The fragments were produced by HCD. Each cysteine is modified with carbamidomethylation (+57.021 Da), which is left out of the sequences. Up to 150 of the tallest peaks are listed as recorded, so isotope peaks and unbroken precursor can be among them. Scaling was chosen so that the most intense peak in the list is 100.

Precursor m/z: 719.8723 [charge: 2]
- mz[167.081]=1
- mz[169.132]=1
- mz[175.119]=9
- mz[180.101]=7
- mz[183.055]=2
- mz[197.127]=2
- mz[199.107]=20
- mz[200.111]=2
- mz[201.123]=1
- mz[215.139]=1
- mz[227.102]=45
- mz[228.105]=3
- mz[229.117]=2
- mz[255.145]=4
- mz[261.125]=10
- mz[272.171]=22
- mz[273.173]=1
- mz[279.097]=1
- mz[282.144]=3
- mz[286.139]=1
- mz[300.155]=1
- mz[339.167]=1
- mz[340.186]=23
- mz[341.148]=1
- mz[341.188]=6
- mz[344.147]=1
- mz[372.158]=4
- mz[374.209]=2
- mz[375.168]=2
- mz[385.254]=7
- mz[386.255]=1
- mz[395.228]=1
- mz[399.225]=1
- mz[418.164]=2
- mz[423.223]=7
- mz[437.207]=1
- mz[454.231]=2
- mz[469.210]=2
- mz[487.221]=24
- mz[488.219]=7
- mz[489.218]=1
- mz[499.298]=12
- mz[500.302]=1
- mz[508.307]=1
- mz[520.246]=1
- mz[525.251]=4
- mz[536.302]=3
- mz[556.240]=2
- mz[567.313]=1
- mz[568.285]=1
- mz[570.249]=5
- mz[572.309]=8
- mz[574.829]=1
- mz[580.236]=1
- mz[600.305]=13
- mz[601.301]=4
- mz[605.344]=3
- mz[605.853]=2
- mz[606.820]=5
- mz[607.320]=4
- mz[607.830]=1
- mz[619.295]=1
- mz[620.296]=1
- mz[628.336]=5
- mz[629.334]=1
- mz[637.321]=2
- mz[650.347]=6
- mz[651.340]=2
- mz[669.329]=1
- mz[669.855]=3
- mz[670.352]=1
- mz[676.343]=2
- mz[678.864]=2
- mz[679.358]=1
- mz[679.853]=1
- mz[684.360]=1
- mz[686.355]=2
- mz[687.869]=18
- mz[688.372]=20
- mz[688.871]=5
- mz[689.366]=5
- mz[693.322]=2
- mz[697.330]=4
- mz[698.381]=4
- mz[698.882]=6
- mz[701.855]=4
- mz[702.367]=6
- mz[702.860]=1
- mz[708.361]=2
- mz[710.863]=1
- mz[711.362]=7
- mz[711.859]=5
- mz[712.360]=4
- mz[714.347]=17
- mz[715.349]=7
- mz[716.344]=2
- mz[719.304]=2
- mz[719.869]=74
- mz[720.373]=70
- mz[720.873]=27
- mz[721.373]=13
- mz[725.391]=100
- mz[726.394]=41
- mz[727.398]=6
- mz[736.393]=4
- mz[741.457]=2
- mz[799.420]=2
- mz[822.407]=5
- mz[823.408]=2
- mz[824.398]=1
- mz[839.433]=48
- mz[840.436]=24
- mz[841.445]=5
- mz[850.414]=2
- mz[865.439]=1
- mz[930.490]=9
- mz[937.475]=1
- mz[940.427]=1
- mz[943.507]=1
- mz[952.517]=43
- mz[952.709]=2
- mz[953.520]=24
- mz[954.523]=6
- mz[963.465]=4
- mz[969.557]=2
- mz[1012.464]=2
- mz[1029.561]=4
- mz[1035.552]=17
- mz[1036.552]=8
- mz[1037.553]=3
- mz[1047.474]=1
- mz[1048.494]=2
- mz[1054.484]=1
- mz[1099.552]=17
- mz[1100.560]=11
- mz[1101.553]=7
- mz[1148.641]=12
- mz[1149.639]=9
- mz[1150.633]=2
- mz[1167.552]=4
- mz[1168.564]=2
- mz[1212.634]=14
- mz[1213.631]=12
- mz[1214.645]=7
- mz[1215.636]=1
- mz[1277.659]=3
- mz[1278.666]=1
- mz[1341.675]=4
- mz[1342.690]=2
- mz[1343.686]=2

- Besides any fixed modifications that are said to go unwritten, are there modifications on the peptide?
  Yes. To be listed: oxidation on M4.

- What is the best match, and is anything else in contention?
  PELM[Oxidation]LNPENLPR, almost certain

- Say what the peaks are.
  y1 175.119, a2 199.107, a2 isotope 200.111, b2 227.102, b2 isotope 228.105, y2-NH3 255.145, internal LM[Oxidation] 261.125, y2 272.171, y2 isotope 273.173, b3 340.186, b3 isotope 341.188, internal LM[Oxidation]L 374.209, internal M[Oxidation]LN 375.168, y3 385.254, y3 isotope 386.255, b4-CH4SO 423.223, internal LNPE 454.231, b4-H2O 469.210, b4 487.221, y4 499.298, y4 isotope 500.302, b5-CH4SO 536.302, a5 572.309, b5 600.305, y10++ 606.820, y10++ isotope 607.320, y5 628.336, y5 isotope 629.334, b6-CH4SO 650.347, a6 686.355, precursor-CH4SO++ 687.869, precursor-CH4SO++ isotope 688.372, precursor-CH4SO++ 2nd isotope 688.871, y6-NH3 708.361, precursor-H2O++ 710.863, precursor-NH3++ 711.362, precursor-NH3++ isotope 711.859, precursor-NH3++ 2nd isotope 712.360, b6 714.347, b6 isotope 715.349, precursor++ 719.869, precursor++ isotope 720.373, precursor++ 2nd isotope 720.873, precursor++ 3rd isotope 721.373, y6 725.391, y6 isotope 726.394, y6 2nd isotope 727.398, y7-NH3 822.407, y7-NH3 isotope 823.408, y7 839.433, y7 isotope 840.436, y7 2nd isotope 841.445, y8 952.517, y8 isotope 953.520, y8 2nd isotope 954.523, y9-CH4SO 1035.552, y9-CH4SO isotope 1036.552, y9-CH4SO 2nd isotope 1037.553, b9 1054.484, y9 1099.552, y9 isotope 1100.560, y10-CH4SO 1148.641, y10-CH4SO isotope 1149.639, y10-CH4SO 2nd isotope 1150.633, y10 1212.634, y10 isotope 1213.631, y10 2nd isotope 1214.645, y11 1341.675